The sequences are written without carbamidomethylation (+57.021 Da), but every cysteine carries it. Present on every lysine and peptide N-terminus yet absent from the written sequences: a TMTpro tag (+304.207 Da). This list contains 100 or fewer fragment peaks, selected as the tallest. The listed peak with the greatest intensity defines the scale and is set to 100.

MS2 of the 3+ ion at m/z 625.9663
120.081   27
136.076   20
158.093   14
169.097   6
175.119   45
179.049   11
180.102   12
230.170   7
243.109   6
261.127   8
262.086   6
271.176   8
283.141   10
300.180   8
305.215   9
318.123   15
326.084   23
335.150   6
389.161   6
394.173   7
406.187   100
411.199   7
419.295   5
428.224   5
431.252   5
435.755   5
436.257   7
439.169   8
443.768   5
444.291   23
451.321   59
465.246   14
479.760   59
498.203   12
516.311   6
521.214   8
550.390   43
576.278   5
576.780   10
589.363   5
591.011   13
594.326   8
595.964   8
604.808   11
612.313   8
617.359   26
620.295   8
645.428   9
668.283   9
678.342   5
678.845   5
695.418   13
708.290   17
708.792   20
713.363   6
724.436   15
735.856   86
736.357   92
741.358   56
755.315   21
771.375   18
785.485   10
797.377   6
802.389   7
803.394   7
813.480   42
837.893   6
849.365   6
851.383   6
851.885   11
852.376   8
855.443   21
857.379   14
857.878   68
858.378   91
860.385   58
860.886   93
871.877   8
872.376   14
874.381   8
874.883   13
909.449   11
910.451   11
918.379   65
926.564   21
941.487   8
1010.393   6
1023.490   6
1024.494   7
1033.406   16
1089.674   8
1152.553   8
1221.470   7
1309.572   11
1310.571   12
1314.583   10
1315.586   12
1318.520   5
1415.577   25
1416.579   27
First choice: RPPGMDYSFDACR [high]
Mods: only the fixed ones | Elemental formula: C74[13C]7H123N21[15N]2O24S2 | Calculated monoisotopic mass: 1874.8728 Da | Precursor mass error: +2.3 ppm | Intensity explained: 43% | Bonds covered: 11 of 12 | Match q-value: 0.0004 | Organism: Mus musculus | Precursor neutral mass: 1874.877 Da
Fragment ions:
406.187,y3
736.357,b10(2+)+i
735.856,b10(2+)
918.379,y7
479.760,b6(2+)
175.119,y1
1416.579,y12+i
120.081,immonium F
1415.577,y12
755.315,y6
708.792,y12(2+)+i
136.076,immonium Y
771.375,b11(2+)
708.290,y12(2+)
1033.406,y8
318.123,y2-17
158.093,y1-17
695.418,b4-17
498.203,PPGMD internal
851.885,b12(2+)+i
604.808,b8(2+)
668.283,y5
305.215,intact tag
271.176,b2-17(2+)
620.295,prec-17(3+)
521.214,y4
941.487,b6-17
1221.470,y10
851.383,b12(2+)
335.150,y2
389.161,y3-17
678.845,b9(2+)+i
1318.520,y11
678.342,b9(2+)

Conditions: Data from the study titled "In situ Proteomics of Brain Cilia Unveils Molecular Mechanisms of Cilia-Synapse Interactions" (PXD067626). Taxonomy: Mus musculus. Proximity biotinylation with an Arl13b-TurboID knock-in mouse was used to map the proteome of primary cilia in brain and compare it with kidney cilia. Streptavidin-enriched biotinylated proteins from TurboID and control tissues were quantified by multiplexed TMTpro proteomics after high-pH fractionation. Sample details: extract: streptavidin-enriched biotinylated proteins; fraction: fraction 6. Cleaved with trypsin. Which fragmentation method? HCD.